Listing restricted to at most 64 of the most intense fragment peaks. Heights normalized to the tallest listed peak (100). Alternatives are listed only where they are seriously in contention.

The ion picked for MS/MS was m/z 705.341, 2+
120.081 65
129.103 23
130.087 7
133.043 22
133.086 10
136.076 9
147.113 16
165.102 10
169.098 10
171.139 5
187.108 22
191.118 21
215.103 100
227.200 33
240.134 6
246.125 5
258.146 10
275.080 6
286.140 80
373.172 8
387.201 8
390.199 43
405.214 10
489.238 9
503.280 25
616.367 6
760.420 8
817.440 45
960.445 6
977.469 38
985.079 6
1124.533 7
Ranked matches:
1. VDAFC[+57.0215]GGSIINEK (firm)
Mods: carbamidomethylation on C5
Calculated mass: 1408.6657 Da
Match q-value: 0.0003
Protein match: Coagulation factor IX (F9, P19540)
Organism: Canis lupus
Measured neutral mass: 1408.667 Da
Residues the ladder does not order: V1-D2, G7-S8, N11-E12
Fragment assignments: 120.081 = F immonium | 129.103 = y1-18 | 130.087 = y1-17 | 133.043 = C(cam) immonium | 147.113 = y1 | 187.108 = a2 | 215.103 = b2 | 258.146 = a3 | 275.080 = internal C[+57.0215]GG | 286.140 = b3 | 373.172 = y3-17 | 390.199 = y3 | 489.238 = y9(2+) | 503.280 = y4 | 616.367 = y5 | 760.420 = y7 | 817.440 = y8 | 960.445 = y9-17 | 977.469 = y9 | 1124.533 = y10

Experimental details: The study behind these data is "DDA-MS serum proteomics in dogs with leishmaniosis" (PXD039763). organism=Canis lupus familiaris. Protease for the digest: trypsin. Data acquired on Q Exactive.